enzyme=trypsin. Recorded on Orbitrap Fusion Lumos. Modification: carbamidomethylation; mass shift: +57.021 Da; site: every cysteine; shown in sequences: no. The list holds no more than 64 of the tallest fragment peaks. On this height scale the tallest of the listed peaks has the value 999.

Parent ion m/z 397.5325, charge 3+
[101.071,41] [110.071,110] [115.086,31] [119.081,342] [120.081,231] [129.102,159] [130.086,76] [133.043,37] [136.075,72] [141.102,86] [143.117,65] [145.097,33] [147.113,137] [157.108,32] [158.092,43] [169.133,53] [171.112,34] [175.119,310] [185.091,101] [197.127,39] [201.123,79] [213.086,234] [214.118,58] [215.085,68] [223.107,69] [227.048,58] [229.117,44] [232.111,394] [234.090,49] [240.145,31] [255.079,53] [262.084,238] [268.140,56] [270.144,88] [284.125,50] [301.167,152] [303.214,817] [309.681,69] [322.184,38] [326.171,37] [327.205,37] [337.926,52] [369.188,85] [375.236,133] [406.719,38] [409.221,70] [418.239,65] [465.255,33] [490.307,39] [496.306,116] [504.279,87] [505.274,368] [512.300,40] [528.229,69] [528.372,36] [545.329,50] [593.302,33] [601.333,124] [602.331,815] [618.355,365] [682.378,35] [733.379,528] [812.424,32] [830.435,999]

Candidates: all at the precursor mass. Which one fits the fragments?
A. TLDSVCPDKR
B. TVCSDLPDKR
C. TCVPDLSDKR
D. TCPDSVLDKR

Answer C: TCVPDLSDKR.

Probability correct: 0.99
Interpreted peaks: imm(C(cam)) 133.043; y1-18 157.108; y1-17 158.092; int. VP-28 169.133; y1 175.119; int. PD-28 185.091; int. VP 197.127; int. LS 201.123; int. PD 213.086; int. DL 229.117; a2 234.090; b2 262.084; y5-17^2+ 301.167; y2 303.214; y5^2+ 309.681; int. PDL 326.171; y7-18^2+ 406.719; y3 418.239; y8^2+ 465.255; y4 505.274; int. PDLSD 528.229; y5-17 601.333; y5 618.355; y6 733.379; y7-18 812.424; y7 830.435